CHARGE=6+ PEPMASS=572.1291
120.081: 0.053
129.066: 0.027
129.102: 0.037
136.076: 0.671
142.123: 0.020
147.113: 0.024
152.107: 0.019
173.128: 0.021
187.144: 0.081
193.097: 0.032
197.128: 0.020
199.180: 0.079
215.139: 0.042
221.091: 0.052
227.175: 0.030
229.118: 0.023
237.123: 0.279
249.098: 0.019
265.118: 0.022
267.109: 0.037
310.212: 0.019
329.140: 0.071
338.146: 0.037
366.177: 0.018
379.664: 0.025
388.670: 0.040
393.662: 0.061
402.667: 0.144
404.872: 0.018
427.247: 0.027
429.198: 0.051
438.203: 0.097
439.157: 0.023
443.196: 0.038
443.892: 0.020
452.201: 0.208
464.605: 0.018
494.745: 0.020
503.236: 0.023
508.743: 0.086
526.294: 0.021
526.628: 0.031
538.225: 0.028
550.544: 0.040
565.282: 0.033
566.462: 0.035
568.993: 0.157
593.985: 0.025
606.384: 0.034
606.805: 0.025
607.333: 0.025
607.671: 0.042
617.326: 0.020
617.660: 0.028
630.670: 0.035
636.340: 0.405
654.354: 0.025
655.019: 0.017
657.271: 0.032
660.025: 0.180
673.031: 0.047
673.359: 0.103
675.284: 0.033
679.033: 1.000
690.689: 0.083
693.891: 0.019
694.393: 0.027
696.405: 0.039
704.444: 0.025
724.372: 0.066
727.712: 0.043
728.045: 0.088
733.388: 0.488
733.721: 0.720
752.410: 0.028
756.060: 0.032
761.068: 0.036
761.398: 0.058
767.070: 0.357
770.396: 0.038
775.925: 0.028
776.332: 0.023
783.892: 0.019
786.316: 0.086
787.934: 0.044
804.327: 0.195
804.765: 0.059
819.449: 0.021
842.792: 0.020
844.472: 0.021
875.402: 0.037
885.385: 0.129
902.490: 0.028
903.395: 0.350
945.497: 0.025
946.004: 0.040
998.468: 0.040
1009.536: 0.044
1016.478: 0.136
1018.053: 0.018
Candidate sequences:
1. EHVHGDEVILTYGASDLAERFLRAAPRNYK [secure]
Monoisotopic mass: 3426.7433 Da
Precursor mass error: -3.6 ppm
Cleavages seen: 17 of 29
Taxon: Trichoplusia ni
Observed mass: 3426.731 Da
What each peak is:
y1: 147.113
y7: 819.449
y11^2: 696.405
y11^3: 464.605
y14^3: 568.993
y15^3: 607.333
y16^3: 636.340
y17^3: 660.025
y18^2: 1018.053
y18^3: 679.033
y19^3: 733.388
y20^3: 767.070
y21^3: 804.765
b2: 267.109
b3: 366.177
b4: 503.236
b6: 675.284
b6^2: 338.146
b7: 804.327
b7^2: 402.667
b8: 903.395
b8^2: 452.201
b9: 1016.478
b9^2: 508.743
b10^2: 565.282
y1-H2O: 129.102
y12-NH3^2: 752.410
y13-NH3^2: 787.934
y14-NH3^2: 844.472
y16-NH3^2: 945.497
y18-NH3^2: 1009.536
b2-H2O: 249.098
b6-H2O: 657.271
b6-H2O^2: 329.140
b7-H2O: 786.316
b7-H2O^2: 393.662
b8-H2O: 885.385
b8-H2O^2: 443.196
b9-H2O: 998.468
b11-H2O^2: 606.805
a7: 776.332
a8: 875.402
internal GA: 129.066
internal LT-CO: 187.144
internal YG-CO: 193.097
internal LT-H2O: 197.128
internal IL-CO: 199.180
internal LT: 215.139
internal YG: 221.091
internal IL: 227.175
internal EV: 229.118
internal TY-CO: 237.123
internal TY: 265.118
internal DLAE: 429.198
internal HGDE: 439.157
imm(F): 120.081
imm(Y): 136.076
y15^3 13C: 607.671
y19^3 13C: 733.721
y16-NH3^2 13C: 946.004

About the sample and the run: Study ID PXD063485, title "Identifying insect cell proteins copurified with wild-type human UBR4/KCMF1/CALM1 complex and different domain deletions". Material from Trichoplusia ni was analysed. The sample: strain: High Five cells; material: purified recombinant human UBR4/KCMF1/CALM1 complex with copurified insect proteins; extract: HisTrap affinity and size-exclusion purification. Proteolysis: trypsin. The spectra come from Orbitrap Exploris 480, and fragmentation was by HCD.